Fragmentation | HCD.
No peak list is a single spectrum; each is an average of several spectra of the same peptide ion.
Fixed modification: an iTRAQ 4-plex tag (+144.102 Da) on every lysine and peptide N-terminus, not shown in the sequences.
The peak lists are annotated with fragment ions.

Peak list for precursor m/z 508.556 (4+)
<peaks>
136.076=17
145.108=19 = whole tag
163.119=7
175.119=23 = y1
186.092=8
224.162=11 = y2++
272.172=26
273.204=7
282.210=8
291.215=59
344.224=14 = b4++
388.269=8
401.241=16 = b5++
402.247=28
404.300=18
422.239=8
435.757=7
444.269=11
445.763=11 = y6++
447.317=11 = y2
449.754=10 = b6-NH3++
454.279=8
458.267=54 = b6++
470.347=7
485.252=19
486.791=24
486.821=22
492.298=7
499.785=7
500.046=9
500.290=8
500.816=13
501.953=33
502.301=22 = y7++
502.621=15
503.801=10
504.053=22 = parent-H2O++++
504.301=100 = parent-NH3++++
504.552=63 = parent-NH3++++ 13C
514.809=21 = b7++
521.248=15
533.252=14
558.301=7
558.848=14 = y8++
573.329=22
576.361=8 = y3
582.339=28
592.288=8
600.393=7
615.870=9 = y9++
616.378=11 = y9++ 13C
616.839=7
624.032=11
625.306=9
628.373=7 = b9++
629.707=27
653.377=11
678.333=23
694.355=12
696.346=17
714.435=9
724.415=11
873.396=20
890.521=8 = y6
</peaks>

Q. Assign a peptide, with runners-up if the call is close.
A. GKVNNNLLNSIEKR [99%]

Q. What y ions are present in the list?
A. y1, y2, y3, y6, y7, y8 and y9.

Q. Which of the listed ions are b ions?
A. b4, b5, b6, b7 and b9.

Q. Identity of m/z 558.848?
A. m/z 558.848 is identified as y8++, representing the last 8 residues (LLNSIEKR), charge 2+.